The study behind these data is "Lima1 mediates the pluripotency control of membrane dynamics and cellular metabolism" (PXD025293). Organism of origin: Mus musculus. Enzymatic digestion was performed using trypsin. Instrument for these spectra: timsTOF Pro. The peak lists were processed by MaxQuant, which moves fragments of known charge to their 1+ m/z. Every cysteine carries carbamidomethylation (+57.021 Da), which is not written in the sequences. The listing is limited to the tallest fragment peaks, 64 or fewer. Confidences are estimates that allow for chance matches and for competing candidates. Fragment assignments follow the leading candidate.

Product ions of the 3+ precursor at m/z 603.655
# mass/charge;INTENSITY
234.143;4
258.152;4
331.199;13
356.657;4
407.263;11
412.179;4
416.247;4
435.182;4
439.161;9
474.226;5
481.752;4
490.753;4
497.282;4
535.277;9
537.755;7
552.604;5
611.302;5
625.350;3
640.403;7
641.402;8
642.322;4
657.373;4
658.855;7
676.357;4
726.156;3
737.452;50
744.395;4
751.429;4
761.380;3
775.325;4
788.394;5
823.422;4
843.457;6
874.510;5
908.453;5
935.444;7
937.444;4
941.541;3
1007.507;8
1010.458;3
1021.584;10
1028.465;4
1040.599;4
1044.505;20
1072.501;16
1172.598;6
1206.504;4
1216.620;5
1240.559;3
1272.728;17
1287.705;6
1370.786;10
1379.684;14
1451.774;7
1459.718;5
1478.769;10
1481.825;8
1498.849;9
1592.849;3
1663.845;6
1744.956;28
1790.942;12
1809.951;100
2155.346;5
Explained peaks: 234.143: y2, 331.199: y3, 407.263: internal PPLV, 439.161: b3, 497.282: internal VHIF, 535.277: internal HIFH, 640.403: y6, 737.452: y7, 823.422: b14-NH3++, 874.510: y8, 935.444: b7, 1021.584: y9, 1044.505: a8, 1072.501: b8, 1370.786: y12, 1379.684: b11, 1478.769: b12, 1481.825: y13-NH3, 1498.849: y13
Sequences that fit:
1) YM(ox)QVHIFHPPLVPSK (99%)
Modified residues: oxidation on M2
Explained intensity: 39%
Cleavages seen: 9 of 14
From protein: Fanconi anemia group A protein homolog (Fanca, Q9JL70)
Protein positions: 484-498
Order not shown by the fragments: Y1-M2, V4-I6, P10-L11, S14-K15